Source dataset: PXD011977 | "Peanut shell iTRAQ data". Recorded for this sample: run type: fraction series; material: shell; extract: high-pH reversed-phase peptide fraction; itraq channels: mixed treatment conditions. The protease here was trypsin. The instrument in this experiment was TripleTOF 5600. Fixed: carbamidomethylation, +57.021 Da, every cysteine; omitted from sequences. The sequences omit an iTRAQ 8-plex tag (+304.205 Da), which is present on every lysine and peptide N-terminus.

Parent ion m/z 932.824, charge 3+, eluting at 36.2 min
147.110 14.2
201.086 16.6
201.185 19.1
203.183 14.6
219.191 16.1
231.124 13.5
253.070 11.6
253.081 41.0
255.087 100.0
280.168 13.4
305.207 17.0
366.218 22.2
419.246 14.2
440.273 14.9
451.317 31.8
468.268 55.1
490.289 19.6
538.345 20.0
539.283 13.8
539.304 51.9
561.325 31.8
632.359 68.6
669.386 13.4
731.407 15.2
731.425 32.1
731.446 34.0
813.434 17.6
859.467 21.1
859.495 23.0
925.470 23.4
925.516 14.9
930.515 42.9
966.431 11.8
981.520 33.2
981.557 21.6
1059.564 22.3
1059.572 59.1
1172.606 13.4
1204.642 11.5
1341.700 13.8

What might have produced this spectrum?
NAAAVQAELLGIGESSPAGSMSK
Estimated confidence: very high, 99%
Could also be: none close

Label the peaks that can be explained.
451.317: y(1)
538.345: y(2)
669.386: y(3)
813.434: y(5)
981.520: y(7)
419.246: b(1)
490.289: b(2)
561.325: b(3)
632.359: b(4)
731.425: b(5)
859.495: b(6)
930.515: b(7)
1059.572: b(8)
925.470: y(16)-NH3++
305.207: intact tag

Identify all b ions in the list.
b1, b2, b3, b4, b5, b6, b7 and b8.

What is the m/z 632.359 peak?
At m/z 632.359 the ion is b(4), which denotes the first 4 residues (NAAA), charge 1+.

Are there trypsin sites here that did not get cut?
Zero missed sites.